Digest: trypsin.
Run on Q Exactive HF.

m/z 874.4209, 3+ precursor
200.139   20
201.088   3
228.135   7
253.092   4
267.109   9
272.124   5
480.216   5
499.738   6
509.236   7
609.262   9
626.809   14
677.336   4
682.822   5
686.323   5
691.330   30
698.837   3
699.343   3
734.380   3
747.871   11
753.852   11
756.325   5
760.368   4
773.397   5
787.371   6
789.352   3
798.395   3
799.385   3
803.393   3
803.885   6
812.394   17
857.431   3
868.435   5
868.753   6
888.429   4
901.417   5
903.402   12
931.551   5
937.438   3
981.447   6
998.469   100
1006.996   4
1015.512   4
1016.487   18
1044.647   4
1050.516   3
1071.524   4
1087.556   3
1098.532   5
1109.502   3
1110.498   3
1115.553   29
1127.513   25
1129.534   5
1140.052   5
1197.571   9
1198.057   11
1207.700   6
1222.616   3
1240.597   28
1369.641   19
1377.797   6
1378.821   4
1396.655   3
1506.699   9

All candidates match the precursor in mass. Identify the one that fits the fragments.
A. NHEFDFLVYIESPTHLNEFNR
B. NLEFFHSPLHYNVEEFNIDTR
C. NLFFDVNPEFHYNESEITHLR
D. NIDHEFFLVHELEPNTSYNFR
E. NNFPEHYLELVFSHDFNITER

D, sequence NIDHEFFLVHELEPNTSYNFR. Matched b and y ions by option: 1 for A, 3 for B, 3 for C, 26 for D and 2 for E.

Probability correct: 99%
Identified fragments:
* 686.32 = y5
* 787.37 = y6
* 901.42 = y7
* 998.47 = y8
* 499.74 = y8++
* 1127.51 = y9
* 1240.60 = y10
* 1369.64 = y11
* 1506.70 = y12
* 753.85 = y12++
* 803.39 = y13++
* 1007.00 = y16++
* 1071.52 = y17++
* 1140.05 = y18++
* 760.37 = y18+++
* 1197.57 = y19++
* 228.14 = b2
* 480.22 = b4
* 609.26 = b5
* 756.33 = b6
* 903.40 = b7
* 1016.49 = b8
* 1115.55 = b9
* 626.81 = b10++
* 691.33 = b11++
* 747.87 = b12++
* 812.39 = b13++
* 981.45 = y8-NH3
* 1109.50 = y9-H2O
* 1098.53 = b9-NH3
* 682.82 = b11-NH3++
* 803.89 = b13-NH3++
* 200.14 = a2
* 1087.56 = a9
* 868.75 = p-NH3+++
* 253.09 = internal DH
* 267.11 = internal HE
* 509.24 = internal HELE
* 1110.50 = y9-H2O 13C